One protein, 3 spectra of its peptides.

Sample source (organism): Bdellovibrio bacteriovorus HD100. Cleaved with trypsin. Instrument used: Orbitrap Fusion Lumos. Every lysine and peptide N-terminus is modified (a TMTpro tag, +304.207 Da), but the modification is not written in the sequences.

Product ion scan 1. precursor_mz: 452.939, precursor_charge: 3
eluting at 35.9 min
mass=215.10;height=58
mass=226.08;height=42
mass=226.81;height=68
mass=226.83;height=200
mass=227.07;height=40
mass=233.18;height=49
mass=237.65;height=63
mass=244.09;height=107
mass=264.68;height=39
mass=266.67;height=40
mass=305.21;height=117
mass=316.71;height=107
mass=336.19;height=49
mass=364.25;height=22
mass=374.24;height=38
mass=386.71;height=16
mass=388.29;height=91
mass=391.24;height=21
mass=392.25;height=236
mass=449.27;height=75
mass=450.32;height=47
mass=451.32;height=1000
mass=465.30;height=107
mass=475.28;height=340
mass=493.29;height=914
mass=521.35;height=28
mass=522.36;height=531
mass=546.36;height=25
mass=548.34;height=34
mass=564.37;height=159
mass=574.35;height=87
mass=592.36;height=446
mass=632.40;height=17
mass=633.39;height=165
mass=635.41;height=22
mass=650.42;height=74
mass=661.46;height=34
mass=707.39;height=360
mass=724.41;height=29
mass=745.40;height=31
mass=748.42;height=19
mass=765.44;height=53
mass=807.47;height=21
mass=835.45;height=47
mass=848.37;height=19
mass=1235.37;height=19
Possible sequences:
1) STVDQAK: 0.99
Ion assignments: 451.32 y_1 | 522.36 y_2 | 650.42 y_3 | 765.44 y_4 | 392.25 b_1 | 493.29 b_2 | 592.36 b_3 | 707.39 b_4 | 835.45 b_5 | 633.39 y_3-NH3 | 748.42 y_4-NH3 | 475.28 b_2-H2O | 574.35 b_3-H2O | 364.25 a_1 | 465.30 a_2 | 564.37 a_3 | 215.10 internal VD | 244.09 internal DQ | 305.21 tag ion

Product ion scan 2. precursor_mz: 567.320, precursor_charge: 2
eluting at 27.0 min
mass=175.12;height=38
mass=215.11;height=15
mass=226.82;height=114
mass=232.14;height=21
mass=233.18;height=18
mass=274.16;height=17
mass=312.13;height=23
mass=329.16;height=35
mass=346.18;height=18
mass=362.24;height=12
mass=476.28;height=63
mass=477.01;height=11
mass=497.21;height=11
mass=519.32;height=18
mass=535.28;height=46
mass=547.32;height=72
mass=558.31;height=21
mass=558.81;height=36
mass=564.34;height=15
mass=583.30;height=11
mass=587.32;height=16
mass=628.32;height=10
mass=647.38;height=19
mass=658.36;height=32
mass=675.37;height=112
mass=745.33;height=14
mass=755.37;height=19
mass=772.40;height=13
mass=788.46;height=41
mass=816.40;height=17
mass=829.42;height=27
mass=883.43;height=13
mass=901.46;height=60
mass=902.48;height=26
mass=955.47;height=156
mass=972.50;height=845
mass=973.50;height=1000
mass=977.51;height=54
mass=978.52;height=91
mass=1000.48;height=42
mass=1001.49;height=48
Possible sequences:
1) GNAQLNGR: 0.99
Ion assignments: 175.12 y_1 | 232.14 y_2 | 346.18 y_3 | 587.32 y_5 | 658.36 y_6 | 772.40 y_7 | 362.24 b_1 | 476.28 b_2 | 547.32 b_3 | 675.37 b_4 | 788.46 b_5 | 215.11 y_2-NH3 | 329.16 y_3-NH3 | 755.37 y_7-NH3 | 519.32 a_3 | 647.38 a_4 | 558.31 precursor-H2O²⁺ | 558.81 precursor-NH3²⁺

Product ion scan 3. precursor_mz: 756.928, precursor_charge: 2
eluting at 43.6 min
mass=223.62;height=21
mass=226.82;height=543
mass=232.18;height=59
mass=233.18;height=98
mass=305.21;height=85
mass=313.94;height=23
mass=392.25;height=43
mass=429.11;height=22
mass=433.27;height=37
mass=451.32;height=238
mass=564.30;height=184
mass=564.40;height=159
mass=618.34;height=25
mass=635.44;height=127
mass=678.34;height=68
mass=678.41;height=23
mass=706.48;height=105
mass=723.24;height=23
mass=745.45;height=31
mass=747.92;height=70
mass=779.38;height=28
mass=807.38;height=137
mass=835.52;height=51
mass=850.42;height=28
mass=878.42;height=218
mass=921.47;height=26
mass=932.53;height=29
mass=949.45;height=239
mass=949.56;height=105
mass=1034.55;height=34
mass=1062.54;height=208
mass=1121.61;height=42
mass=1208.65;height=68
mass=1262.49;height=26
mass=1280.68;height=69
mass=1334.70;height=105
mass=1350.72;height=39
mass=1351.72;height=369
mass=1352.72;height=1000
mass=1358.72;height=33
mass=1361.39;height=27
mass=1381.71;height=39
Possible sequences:
1) SGDNEAALK: 0.99
Ion assignments: 451.32 y_1 | 564.40 y_2 | 635.44 y_3 | 706.48 y_4 | 835.52 y_5 | 949.56 y_6 | 1121.61 y_8 | 392.25 b_1 | 564.30 b_3 | 678.34 b_4 | 807.38 b_5 | 878.42 b_6 | 949.45 b_7 | 1062.54 b_8 | 932.53 y_6-NH3 | 779.38 a_5 | 850.42 a_6 | 1034.55 a_8 | 747.92 precursor-H2O²⁺ | 305.21 tag ion

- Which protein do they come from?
  Uncharacterized protein (Bd0401, Q6MQQ9).

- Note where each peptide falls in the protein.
  SGDNEAALK (430-438), GNAQLNGR (673-680), STVDQAK (685-691).

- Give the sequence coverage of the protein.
  That is 24 of 725 residues, so 3%.